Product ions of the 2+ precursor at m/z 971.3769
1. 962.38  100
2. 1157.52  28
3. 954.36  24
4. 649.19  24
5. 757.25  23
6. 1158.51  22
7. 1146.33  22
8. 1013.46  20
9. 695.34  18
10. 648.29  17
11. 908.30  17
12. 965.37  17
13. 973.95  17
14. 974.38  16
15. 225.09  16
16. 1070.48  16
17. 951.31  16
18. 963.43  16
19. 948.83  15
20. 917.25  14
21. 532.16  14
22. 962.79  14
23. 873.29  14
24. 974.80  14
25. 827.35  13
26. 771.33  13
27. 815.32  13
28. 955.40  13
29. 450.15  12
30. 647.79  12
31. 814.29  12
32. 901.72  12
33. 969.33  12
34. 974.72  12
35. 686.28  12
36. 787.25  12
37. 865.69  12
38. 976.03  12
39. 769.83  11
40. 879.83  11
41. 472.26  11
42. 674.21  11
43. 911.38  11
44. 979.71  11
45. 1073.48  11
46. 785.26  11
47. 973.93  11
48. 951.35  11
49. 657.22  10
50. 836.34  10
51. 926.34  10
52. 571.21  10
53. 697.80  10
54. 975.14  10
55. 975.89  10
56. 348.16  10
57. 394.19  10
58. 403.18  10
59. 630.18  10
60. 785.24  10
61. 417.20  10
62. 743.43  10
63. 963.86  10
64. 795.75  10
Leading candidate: EC[Carbamidomethyl]DQDHSGTLNSYEMR
Confidence in the match: 90%
Mods: carbamidomethylation on C2; Chemical formula: C76H116N24O32S2; Calculated monoisotopic mass: 1940.7629 Da; Matched intensity: 26%; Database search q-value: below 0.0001
Matched peaks: 417.20 (y3-H2O); 630.18 (b5-H2O); 647.79 (y11^2); 648.29 (y11^2+i); 757.25 (a6); 785.24 (b6); 962.38 (precursor-H2O^2); 1013.46 (y8); 1070.48 (y9); 1157.52 (y10)

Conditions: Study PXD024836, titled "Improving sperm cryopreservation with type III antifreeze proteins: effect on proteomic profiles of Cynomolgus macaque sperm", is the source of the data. Sample details: organism: Macaca fascicularis; material: sperm. The digest was prepared with trypsin. Source instrument: timsTOF Pro.